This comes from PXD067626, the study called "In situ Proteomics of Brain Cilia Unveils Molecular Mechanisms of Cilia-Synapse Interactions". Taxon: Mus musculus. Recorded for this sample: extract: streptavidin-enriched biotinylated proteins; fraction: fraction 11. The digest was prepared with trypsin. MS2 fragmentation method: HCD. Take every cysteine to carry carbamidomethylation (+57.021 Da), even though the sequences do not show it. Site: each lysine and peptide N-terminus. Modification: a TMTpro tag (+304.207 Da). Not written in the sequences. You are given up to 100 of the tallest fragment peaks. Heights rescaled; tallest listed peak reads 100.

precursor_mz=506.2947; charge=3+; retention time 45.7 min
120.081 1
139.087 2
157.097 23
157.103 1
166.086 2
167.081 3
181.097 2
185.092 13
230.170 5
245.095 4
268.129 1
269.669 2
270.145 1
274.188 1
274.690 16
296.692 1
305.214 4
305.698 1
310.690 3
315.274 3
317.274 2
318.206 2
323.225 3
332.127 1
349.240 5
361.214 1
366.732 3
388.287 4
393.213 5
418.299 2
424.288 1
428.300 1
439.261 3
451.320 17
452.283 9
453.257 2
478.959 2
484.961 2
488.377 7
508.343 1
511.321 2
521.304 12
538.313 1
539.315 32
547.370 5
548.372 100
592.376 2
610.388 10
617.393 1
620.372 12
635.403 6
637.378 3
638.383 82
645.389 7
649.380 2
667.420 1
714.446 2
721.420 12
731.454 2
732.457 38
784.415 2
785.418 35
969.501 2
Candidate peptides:
#1 FSVM[Oxidation]PSPK - near certain
Modified residues: oxidation on M4
Formula: C57[13C]14H115N11[15N]4O18S
Theoretical neutral mass: 1515.8616 Da
Share of listed intensity explained: 83%
Bond coverage: 7 of 7
Stretches of unproven order: none
Ions assigned: F immonium = 120.081, int PS-CO = 157.097, int PS-H2O = 167.081, int PS = 185.092, int M[Oxidation]P = 245.095, y2 2+ = 274.690, tag ion = 305.214, y3 2+ = 318.206, int M[Oxidation]PS = 332.127, y4 2+ = 366.732, a1 = 424.288, y1 = 451.320, b1 = 452.283, precursor-CH4SO 3+ = 484.961, a2 = 511.321, b2-H2O = 521.304, b2 = 539.315, y2 = 548.372, a3 = 610.388, y3-H2O = 617.393, b3-H2O = 620.372, y3 = 635.403, b3 = 638.383, y4-H2O = 714.446, b4-CH4SO = 721.420, y4 = 732.457, b4 = 785.418, b6 = 969.501